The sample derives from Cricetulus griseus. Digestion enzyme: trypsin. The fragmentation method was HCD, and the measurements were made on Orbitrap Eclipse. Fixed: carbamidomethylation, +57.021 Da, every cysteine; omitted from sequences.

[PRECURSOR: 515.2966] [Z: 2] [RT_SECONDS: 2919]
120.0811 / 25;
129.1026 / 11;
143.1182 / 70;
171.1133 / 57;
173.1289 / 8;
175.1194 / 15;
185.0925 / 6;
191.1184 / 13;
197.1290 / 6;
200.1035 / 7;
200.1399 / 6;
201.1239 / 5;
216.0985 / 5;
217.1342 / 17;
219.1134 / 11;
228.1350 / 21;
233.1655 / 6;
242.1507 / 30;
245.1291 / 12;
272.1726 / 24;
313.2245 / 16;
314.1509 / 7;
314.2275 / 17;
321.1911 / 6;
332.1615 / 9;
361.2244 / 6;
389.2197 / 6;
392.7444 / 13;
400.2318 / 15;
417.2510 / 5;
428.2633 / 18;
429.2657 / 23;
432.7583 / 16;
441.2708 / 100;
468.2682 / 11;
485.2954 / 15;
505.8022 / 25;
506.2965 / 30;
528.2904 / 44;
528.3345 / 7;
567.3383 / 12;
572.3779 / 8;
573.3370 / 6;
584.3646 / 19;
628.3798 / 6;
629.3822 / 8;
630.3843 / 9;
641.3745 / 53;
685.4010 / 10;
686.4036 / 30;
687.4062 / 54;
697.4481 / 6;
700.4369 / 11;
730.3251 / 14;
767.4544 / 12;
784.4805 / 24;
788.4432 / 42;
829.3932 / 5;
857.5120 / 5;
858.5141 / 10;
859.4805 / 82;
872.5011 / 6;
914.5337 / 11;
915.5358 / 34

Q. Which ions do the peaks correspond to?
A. 120.0811: immonium F, 143.1182: a2, 171.1133: b2, 175.1194: y1, 191.1184: internal AF-CO, 219.1134: internal AF, 242.1507: b3, 272.1726: y2, 321.1911: y5++, 361.2244: a4, 389.2197: b4, 400.2318: y3, 506.2965: precursor-H2O++, 528.2904: y4, 641.3745: y5, 788.4432: y6, 859.4805: y7

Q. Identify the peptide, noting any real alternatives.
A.
#1 AVAFLQQPR, very high

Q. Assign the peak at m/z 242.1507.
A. m/z 242.1507 is due to b3, that is, the first 3 residues (AVA), charge 1+.